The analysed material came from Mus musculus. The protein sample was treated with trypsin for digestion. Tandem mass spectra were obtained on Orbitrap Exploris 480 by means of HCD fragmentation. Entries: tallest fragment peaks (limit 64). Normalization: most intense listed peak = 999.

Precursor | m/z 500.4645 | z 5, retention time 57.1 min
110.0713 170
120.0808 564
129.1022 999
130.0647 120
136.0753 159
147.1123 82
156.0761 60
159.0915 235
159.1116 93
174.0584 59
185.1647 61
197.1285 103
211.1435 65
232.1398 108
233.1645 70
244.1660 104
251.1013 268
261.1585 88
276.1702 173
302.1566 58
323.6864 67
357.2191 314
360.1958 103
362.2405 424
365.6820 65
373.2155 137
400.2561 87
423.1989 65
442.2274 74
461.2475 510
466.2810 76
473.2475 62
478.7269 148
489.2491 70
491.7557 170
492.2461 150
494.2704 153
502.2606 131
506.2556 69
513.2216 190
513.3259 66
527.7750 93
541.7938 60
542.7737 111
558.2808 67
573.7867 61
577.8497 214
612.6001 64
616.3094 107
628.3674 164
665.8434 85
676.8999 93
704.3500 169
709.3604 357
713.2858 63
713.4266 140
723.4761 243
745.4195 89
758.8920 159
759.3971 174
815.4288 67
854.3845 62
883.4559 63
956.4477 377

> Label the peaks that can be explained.
147.1123 = y1 +K, 244.1660 = y2 +P, 506.2556 = y4 +DF, 365.6820 = y6++ +SH, 956.4477 = y8 +PE, 478.7269 = y8++, 542.7737 = y9++ +K, 616.3094 = y10++ +F, 665.8434 = y11++ +V, 709.3604 = y12++ +S, 473.2475 = y12+++, 758.8920 = y13++ +V, 815.4288 = y14++ +L, 357.2191 = b3 +VKE, 494.2704 = b4 +H, 491.7557 = b8++, 129.1022 = y1-H2O, 211.1435 = b2-NH3, 704.3500 = b6-H2O, 442.2274 = internal KPES, 489.2491 = internal PMFL, 713.2858 = internal PESHDF, 110.0713 = Imm-H, 120.0808 = Imm-F, 759.3971 = y13++ isotope

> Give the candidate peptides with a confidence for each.
VKEHPMFLVSVFKPESHDFPK
ID confidence: near certain

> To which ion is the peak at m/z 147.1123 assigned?
The identity of the m/z 147.1123 peak is y1: the last residue (K), charge 1+.

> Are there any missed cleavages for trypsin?
1 skipped, after K2.

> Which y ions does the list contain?
y1, y2, y4, y6, y8, y9, y10, y11, y12, y13 and y14.